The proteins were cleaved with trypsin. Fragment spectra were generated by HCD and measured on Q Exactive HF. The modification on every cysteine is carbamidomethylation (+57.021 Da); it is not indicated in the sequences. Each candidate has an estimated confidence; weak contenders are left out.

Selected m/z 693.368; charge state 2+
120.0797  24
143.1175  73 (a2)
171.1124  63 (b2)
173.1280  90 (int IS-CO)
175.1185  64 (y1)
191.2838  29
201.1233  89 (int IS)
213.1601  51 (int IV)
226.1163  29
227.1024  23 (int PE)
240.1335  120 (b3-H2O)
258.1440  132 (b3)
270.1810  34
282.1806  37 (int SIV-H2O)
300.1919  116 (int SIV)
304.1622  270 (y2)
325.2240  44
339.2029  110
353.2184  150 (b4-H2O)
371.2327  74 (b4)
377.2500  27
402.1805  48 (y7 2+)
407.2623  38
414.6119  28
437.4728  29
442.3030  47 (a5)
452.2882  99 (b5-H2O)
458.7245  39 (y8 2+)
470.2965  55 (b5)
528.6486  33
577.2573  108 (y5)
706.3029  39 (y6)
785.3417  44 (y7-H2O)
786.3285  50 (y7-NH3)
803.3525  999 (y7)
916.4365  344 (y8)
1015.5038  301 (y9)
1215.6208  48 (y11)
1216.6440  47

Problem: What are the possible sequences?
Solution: GISIVLPEGTDER
Conf.: confident
Other contenders: nothing close

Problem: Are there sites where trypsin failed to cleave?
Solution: None were missed.

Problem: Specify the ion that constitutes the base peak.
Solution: That peak, m/z 803.3525, is y7: the last 7 residues (PEGTDER), charge 1+.

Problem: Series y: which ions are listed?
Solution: y1, y2, y5, y6, y7, y8, y9 and y11.

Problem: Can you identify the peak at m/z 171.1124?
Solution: The peak at m/z 171.1124 is assigned to b2, which represents the first 2 residues (GI), charge 1+.